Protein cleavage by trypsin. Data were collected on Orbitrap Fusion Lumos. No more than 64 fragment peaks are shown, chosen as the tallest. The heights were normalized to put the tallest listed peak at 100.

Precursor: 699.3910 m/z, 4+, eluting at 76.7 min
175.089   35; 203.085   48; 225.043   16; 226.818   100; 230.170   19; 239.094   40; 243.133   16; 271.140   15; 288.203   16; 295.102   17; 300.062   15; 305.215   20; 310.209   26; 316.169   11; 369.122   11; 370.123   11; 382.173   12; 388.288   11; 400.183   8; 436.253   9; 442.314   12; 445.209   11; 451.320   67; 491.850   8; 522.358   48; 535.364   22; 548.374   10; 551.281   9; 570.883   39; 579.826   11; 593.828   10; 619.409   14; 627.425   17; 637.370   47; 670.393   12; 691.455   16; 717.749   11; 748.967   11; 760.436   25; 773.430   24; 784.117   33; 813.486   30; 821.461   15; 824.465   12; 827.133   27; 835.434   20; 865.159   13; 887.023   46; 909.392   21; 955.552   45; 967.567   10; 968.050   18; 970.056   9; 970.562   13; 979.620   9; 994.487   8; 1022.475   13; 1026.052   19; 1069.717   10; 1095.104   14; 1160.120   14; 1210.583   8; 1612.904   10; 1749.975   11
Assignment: AMIEAGAAAVHFEDQLASVK[TMTpro]K[TMTpro] 0.99
Chemical formula: C112[13C]14H206N28[15N]4O36S
Precursor error: +0.2 ppm
Cleavages seen: 17 of 20
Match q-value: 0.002
Neutral mass: 2793.535 Da
Annotated peaks:
175.089   35 = a2; 203.085   48 = b2; 225.043   16 = unassigned; 226.818   100 = unassigned; 230.170   19 = unassigned; 239.094   40 = unassigned; 243.133   16 = internal IE; 271.140   15 = internal AGAA; 288.203   16 = unassigned; 295.102   17 = unassigned; 300.062   15 = unassigned; 305.215   20 = whole tag; 310.209   26 = unassigned; 316.169   11 = b3; 369.122   11 = unassigned; 370.123   11 = unassigned; 382.173   12 = unassigned; 388.288   11 = unassigned; 400.183   8 = unassigned; 436.253   9 = unassigned; 442.314   12 = y2²⁺; 445.209   11 = b4; 451.320   67 = y1; 491.850   8 = y3²⁺; 522.358   48 = unassigned; 535.364   22 = y4²⁺; 548.374   10 = unassigned; 551.281   9 = unassigned; 570.883   39 = y5²⁺; 579.826   11 = unassigned; 593.828   10 = unassigned; 619.409   14 = internal SVK[TMTpro]; 627.425   17 = y6²⁺; 637.370   47 = y11³⁺; 670.393   12 = y12³⁺; 691.455   16 = y7²⁺; 717.749   11 = y14³⁺; 748.967   11 = y8²⁺; 760.436   25 = y16³⁺; 773.430   24 = unassigned; 784.117   33 = y17³⁺; 813.486   30 = y9²⁺; 821.461   15 = unassigned; 824.465   12 = unassigned; 827.133   27 = y18³⁺; 835.434   20 = unassigned; 865.159   13 = unassigned; 887.023   46 = y10²⁺; 909.392   21 = unassigned; 955.552   45 = y11²⁺; 967.567   10 = unassigned; 968.050   18 = unassigned; 970.056   9 = unassigned; 970.562   13 = unassigned; 979.620   9 = unassigned; 994.487   8 = unassigned; 1022.475   13 = unassigned; 1026.052   19 = unassigned; 1069.717   10 = y4; 1095.104   14 = unassigned; 1160.120   14 = unassigned; 1210.583   8 = unassigned; 1612.904   10 = unassigned; 1749.975   11 = unassigned